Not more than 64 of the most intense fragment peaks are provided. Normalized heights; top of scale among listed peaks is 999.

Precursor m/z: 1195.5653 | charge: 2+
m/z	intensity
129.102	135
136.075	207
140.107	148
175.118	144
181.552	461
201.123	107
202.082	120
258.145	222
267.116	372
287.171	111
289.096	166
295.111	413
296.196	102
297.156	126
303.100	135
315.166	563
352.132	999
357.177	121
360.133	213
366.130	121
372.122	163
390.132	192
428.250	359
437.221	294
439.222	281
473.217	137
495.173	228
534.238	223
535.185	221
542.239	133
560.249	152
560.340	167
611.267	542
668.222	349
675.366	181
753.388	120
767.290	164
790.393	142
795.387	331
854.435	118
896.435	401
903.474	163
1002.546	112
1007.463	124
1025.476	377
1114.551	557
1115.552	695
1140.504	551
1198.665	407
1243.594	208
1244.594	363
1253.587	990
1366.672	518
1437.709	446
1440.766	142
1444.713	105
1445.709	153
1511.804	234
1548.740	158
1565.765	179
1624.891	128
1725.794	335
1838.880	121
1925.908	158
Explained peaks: {"129.102": "y1-H2O", "136.075": "imm(Y)", "201.123": "int(IS)", "258.145": "y2-H2O", "267.116": "a2", "289.096": "int(C[+57.0215]Q)", "295.111": "b2", "352.132": "b3", "357.177": "int(K[+56.0262]GD)", "360.133": "int(C[+57.0215]QA)", "439.222": "y3", "473.217": "int(LC[+57.0215]QA)", "534.238": "b5-H2O", "611.267": "y5", "795.387": "y6", "896.435": "y7", "1007.463": "y8-H2O", "1025.476": "y8", "1140.504": "y9", "1253.587": "y10", "1366.672": "y11", "1437.709": "y12", "1548.740": "y13-NH3", "1565.765": "y13", "1725.794": "y14", "1838.880": "y15", "1925.908": "y16"}
Putative IDs:
#1 MYGISLC[+57.0215]QAILDETK[+56.0262]GDYEK: 90%
Modified residues: carbamidomethylation on C7 and propionylation on K15 | Theoretical neutral mass: 2389.1182 Da | Error: -0.9 ppm | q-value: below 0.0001 | From protein: Annexin A1 (ANXA1, P04083) | Position in protein: 318-337 | Protein's organism: Homo sapiens | Precursor neutral mass: 2389.116 Da

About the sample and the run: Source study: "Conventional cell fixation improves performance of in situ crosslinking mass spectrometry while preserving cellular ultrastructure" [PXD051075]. The study covers Escherichia coli and Homo sapiens. The study tests whether pre-fixing cells with 4% formaldehyde, optionally followed by Triton X-100 permeabilization, preserves cell structure and improves in situ protein labeling and crosslinking for crosslinking mass spectrometry. These runs are monovalent NHS-ester labeling experiments in A549 lung carcinoma cells, comparing live cells with formaldehyde-fixed and fixed plus permeabilized cells, to measure the percent of the proteome labeled. Experimental condition: strain: A549; material: cells; treatment: no fixation; dose: 1 mM labeling reagent; time: 30 min labeling; medium: Ham's F-12K with 10% FBS. For digestion, trypsin was used. Tandem mass spectra were obtained on Orbitrap Eclipse by means of HCD fragmentation.